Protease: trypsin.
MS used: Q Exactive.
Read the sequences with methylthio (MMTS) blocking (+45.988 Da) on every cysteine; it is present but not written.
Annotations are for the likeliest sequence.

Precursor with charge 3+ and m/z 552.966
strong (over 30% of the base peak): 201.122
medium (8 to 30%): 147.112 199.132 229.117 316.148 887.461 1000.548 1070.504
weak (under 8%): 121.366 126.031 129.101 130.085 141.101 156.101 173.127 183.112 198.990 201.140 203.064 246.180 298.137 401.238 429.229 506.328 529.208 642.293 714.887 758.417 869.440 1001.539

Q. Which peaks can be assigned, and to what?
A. y1+ (147.11), y2+ (246.18), y4+ (506.33), y6+ (758.42), y7+ (887.46), y8+ (1000.55), y12++ (714.89), b2+ (229.12), b4+ (429.23), y1-H2O+ (129.10), y1-NH3+ (130.09), y7-H2O+ (869.44), a2+ (201.12), a4+ (401.24), SD internal (203.06), LSD-H2O internal (298.14), LSD internal (316.15)

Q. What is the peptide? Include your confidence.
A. DILSDLIEHDFLVK 0.98

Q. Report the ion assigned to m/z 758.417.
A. m/z 758.417 is due to y6+, that is, the last 6 residues (HDFLVK), charge 1+.

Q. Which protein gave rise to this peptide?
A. ARF guanine-nucleotide exchange factor 1 (GEA1, P47102), residues 1118 to 1131.